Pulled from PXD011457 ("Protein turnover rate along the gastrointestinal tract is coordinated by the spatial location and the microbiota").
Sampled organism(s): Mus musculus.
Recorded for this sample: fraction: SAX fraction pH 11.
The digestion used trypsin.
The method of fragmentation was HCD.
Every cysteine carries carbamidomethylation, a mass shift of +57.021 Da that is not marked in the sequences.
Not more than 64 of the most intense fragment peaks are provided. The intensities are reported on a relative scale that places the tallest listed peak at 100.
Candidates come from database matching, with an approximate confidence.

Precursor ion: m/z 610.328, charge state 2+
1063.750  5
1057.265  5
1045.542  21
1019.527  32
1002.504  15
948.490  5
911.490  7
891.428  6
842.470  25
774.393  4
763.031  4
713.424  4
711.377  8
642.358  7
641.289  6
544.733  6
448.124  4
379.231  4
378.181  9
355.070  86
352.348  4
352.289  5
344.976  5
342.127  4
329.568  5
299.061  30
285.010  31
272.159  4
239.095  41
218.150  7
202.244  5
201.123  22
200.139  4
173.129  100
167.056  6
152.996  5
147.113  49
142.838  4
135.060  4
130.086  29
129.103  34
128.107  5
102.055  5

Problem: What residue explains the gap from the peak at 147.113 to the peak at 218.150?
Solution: Subtraction gives 71.037, which matches the residue mass of alanine (A) (71.037).

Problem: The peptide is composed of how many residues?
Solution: 11 residues in total.

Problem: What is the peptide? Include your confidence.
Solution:
* TVAARTLECAK | confident, 99%

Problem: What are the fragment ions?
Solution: 102.055 imm(E) | 129.103 y1-H2O | 130.086 y1-NH3 | 147.113 y1 | 173.129 a2 | 200.139 y2-H2O | 201.123 b2 | 218.150 y2 | 272.159 b3 | 378.181 y3 | 713.424 b7 | 842.470 b8 | 948.490 y8 | 1002.504 b9 | 1019.527 y9

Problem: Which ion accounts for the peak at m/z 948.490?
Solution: m/z: 948.490 | Ion: y8 | Description: the last 8 residues (ARTLECAK), charge 1+

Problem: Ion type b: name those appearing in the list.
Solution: b2, b3, b7, b8 and b9.

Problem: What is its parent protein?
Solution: Serine dehydratase-like (Sdsl, Q8R238), residues 233 to 243.